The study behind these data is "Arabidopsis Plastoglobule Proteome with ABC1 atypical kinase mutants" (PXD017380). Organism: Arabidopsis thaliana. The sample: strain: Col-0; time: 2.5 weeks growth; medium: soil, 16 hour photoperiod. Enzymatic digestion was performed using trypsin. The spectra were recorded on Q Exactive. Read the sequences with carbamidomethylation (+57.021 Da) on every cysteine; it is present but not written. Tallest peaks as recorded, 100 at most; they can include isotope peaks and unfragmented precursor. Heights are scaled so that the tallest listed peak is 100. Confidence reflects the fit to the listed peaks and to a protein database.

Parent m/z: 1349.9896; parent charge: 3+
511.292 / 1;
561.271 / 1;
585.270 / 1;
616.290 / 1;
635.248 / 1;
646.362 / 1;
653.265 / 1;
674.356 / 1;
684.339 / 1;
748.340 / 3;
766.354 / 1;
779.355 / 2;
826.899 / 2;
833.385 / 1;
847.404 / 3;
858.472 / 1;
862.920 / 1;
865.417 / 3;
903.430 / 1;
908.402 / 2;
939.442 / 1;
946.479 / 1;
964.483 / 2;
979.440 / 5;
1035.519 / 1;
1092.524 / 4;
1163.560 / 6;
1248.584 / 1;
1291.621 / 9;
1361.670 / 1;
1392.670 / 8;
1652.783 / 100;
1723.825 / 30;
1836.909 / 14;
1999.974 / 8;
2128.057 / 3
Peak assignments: int. PATLQ 511.292, int. PYTGAA 561.271, y4 616.290, b6-H2O 635.248, b6 653.265, int. PATLQY 674.356, b7-H2O 748.340, b7 766.354, y5 779.355, y14++ 826.899, b8-H2O 847.404, b8 865.417, y6 908.402, b9-H2O 946.479, b9 964.483, y7 979.440, b10 1035.519, y8 1092.524, y9 1163.560, y11 1291.621, y12 1392.670, y14 1652.783, y15 1723.825, y16 1836.909, y17 1999.974
Possible peptides:
- GAMEYTIVVAETADSPATLQYLAPYTGAALAEYFMYR, 90%
Chemical formula: C185H275N41O57S2
Calculated mass: 4046.9322 Da
Matched intensity: 95%
Bond coverage: 17 of 36
From protein: ATP synthase subunit alpha, chloroplastic (atpA, P56757)
Taxon: Arabidopsis thaliana
Observed mass: 4046.947 Da
Order taken from the database: G1-T6, E11-Q20, P24-Y25, G27-A28, F34-R37